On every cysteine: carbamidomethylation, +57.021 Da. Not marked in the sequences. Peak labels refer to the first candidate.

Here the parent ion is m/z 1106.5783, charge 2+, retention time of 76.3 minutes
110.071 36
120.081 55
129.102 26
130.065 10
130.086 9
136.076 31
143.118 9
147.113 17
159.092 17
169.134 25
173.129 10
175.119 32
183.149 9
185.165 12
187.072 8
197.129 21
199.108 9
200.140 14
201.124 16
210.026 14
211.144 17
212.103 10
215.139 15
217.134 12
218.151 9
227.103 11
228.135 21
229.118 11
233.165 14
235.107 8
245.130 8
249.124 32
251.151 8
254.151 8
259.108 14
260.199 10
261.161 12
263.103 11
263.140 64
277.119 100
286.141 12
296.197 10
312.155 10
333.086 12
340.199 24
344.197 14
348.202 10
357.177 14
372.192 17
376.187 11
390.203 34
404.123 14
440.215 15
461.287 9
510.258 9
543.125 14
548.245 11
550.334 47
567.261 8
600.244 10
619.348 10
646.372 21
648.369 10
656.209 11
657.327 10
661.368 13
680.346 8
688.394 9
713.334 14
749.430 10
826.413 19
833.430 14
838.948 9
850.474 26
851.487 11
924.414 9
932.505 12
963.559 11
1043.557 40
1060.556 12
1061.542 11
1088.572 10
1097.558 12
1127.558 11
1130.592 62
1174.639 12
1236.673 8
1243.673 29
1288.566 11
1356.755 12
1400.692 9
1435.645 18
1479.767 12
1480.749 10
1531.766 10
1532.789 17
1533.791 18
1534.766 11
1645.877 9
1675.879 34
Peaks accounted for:
m/z 340.20: y3
m/z 550.33: y5
m/z 749.43: y7
m/z 850.47: y8
m/z 963.56: y9
m/z 1236.67: y11
m/z 1479.77: y13
m/z 1675.88: y15
m/z 277.12: b2
m/z 390.20: b3
m/z 1534.77: b13
m/z 661.37: y6-NH3
m/z 259.11: b2-H2O
m/z 372.19: b3-H2O
m/z 249.12: a2
m/z 1097.56: precursor-H2O 2+
m/z 312.16: int. PVD
m/z 344.20: int. FPV
m/z 348.20: int. PLH
m/z 404.12: int. DQC
m/z 440.22: int. PVDQ
m/z 461.29: int. PLHL
m/z 600.24: int. PVDQC
m/z 713.33: int. PVDQCL
m/z 110.07: imm H
m/z 120.08: imm F
Top candidate: EFIFPVDQCLITAQPLHLA - 99%
Modified residues: only the fixed ones | Calculated monoisotopic mass: 2211.1398 Da | Backbone bonds with an ion: 11 of 18 | Precursor neutral mass: 2211.142 Da

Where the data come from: Proteins were cut into peptides with trypsin. Note that the data were acquired on Orbitrap Exploris 480 with HCD fragmentation.